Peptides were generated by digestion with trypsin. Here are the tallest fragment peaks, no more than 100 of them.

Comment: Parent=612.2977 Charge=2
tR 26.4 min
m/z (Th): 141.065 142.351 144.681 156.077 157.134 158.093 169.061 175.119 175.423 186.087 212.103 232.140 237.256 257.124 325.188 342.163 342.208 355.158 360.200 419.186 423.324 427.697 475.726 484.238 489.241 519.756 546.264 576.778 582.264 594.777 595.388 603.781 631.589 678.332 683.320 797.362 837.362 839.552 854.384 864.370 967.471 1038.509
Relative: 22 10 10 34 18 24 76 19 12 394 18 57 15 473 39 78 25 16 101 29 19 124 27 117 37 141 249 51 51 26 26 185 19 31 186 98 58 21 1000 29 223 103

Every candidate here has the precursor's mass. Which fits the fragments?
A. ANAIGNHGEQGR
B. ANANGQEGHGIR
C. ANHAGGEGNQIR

Chosen: A (ANAIGNHGEQGR).

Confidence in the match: confident
Peak annotations: 158.093 = a2, 169.061 = b2-NH3, 175.119 = y1, 186.087 = b2, 232.140 = y2, 257.124 = b3, 342.163 = y6++, 360.200 = y3, 419.186 = y8-NH3++, 427.697 = y8++, 475.726 = y9-NH3++, 484.238 = y9++, 489.241 = y4, 519.756 = y10++, 546.264 = y5, 576.778 = y11++, 603.781 = p-NH3++, 678.332 = b7, 683.320 = y6, 797.362 = y7, 837.362 = y8-NH3, 854.384 = y8, 967.471 = y9, 1038.509 = y10